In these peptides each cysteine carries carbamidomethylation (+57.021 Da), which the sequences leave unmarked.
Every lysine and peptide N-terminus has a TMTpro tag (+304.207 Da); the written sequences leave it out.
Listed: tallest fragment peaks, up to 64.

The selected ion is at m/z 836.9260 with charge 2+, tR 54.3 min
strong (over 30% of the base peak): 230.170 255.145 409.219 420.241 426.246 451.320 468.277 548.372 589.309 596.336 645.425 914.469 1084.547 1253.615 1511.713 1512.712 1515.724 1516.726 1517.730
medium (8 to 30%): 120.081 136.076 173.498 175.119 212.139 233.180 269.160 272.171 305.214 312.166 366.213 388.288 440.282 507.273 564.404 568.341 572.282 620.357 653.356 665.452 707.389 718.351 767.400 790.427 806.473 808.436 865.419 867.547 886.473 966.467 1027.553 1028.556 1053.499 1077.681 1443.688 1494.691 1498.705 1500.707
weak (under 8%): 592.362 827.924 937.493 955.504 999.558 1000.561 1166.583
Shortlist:
  DSLSTFEYPGPR (0.99)
Theoretical neutral mass: 1671.8429 Da
Intensity explained: 42%
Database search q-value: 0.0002
Protein's organism: Rattus norvegicus
Measured neutral mass: 1671.837 Da
Order taken from the database: P9-G10
Peaks accounted for: 175.119 = y1, 272.171 = y2, 426.246 = y4, 589.309 = y5, 718.351 = y6, 865.419 = y7, 966.467 = y8, 1053.499 = y9, 1166.583 = y10, 1253.615 = y11, 420.241 = b1, 507.273 = b2, 620.357 = b3, 707.389 = b4, 808.436 = b5, 955.504 = b6, 1084.547 = b7, 255.145 = y2-NH3, 312.166 = y3-NH3, 409.219 = y4-NH3, 572.282 = y5-NH3, 790.427 = b5-H2O, 937.493 = b6-H2O, 592.362 = a3, 827.924 = precursor-H2O^2, 120.081 = immonium F, 136.076 = immonium Y, 305.214 = tag ion

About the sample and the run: The sample was sourced from Rattus norvegicus. Recorded for this sample: material: whole brain. Peptides were produced with trypsin as the protease. Instrument = Orbitrap Fusion; fragmentation = HCD.